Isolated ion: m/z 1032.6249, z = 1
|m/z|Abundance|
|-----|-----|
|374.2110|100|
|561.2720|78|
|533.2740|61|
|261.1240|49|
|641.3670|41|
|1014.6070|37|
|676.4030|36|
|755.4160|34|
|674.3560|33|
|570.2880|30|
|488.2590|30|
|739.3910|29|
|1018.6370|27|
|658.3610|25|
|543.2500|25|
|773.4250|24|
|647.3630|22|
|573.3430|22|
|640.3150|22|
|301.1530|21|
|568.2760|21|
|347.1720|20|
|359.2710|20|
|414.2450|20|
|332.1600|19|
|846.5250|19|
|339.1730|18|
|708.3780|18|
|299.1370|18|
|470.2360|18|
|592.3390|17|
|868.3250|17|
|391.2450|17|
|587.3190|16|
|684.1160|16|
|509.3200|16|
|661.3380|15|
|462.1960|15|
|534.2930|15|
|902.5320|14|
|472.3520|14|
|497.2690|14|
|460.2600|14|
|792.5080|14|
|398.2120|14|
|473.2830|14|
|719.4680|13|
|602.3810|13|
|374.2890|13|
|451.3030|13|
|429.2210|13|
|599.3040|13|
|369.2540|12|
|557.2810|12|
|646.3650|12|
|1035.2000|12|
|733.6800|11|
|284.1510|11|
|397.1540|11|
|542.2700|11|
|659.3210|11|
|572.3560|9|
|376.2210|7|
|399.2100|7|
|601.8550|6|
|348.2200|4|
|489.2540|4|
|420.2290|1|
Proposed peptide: SVNPYIVKL
Reliability: 99%
Elemental formula: C49H81N11O13 | Precursor error: +15.6 ppm | Intensity explained: 38% | Cleavages seen: 6 of 8 | Species: Homo sapiens | Order taken from the database: S1-V2, K8-L9
Peak identities: y3+ +VKL at 359.2710 | y4+ +I at 472.3520 | y7+ +NPY at 846.5250 | b3+ +SVN at 301.1530 | b4+ +P at 398.2120 | b5+ +Y at 561.2720 | b6+ +I at 674.3560 | b7+ +V at 773.4250 | b7-H2O+ at 755.4160 | a5+ at 533.2740 | a6+ at 646.3650 | p-H2O+ at 1014.6070 | int. PYI at 374.2110 | int. YIV at 376.2210 | int. PYIV at 473.2830 | int. NPYI at 488.2590 | b4+ iso1 at 399.2100 | int. NPYI iso1 at 489.2540

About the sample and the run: Sample from Homo sapiens. Islets lysed by bead beating in IGEPAL buffer; HLA-I complexes immunoprecipitated with W6/32 beads, peptides acid-eluted, 5 kDa filtered, C18 cleaned; nanoElute Aurora C18 60 min gradient on timsTOF SCP, DDA-PASEF. Sample conditions: material: pancreatic islets; clinical group: non-diabetic donor; treatment: none (untreated); extract: HLA class I-bound peptides (W6/32 immunoprecipitation). Protease treatment was omitted before the peptides were measured. Mass spectrometer: timsTOF SCP.